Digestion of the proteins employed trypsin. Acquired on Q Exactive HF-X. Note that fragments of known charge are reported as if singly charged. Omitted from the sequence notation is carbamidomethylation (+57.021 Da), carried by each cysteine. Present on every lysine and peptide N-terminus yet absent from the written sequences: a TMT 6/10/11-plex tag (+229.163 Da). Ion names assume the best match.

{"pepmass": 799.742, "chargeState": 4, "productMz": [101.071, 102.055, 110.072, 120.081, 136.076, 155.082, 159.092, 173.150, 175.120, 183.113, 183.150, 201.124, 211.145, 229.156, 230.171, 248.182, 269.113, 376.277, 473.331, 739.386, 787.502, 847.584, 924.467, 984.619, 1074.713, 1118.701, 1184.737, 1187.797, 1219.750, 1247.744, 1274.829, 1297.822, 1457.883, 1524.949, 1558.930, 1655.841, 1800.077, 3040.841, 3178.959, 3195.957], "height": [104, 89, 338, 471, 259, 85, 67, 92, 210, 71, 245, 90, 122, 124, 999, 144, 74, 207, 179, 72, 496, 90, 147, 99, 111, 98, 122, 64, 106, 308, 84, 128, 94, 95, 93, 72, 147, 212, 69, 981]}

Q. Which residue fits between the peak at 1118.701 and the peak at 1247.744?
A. Observed 129.043, residue mass 129.043, matched to glutamate (E).

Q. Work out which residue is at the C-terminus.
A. That is lysine (K).

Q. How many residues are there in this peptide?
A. Length: 23 residues.

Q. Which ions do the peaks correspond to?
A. imm(Q) at 101.07; imm(E) at 102.06; imm(F) at 120.08; cleaved tag at 230.17; y1 at 376.28; y2 at 473.33; y7 at 984.62; b6 at 1118.70; y9 at 1184.74; a7 at 1219.75; b7 at 1247.74; y10 at 1297.82; b9 at 1457.88; y12 at 1524.95; b10 at 1558.93; b12 at 1800.08; p at 3195.96

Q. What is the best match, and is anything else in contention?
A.
#1 SFSPLKEPLTIQVLTVGNALRPK [firm]

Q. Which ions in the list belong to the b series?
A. b6, b7, b9, b10 and b12.

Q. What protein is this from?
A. A disintegrin and metalloproteinase with thrombospondin motifs 1 (ADAMTS1, Q9UHI8), residues 813 to 835.

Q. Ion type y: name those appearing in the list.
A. y1, y2, y7, y9, y10 and y12.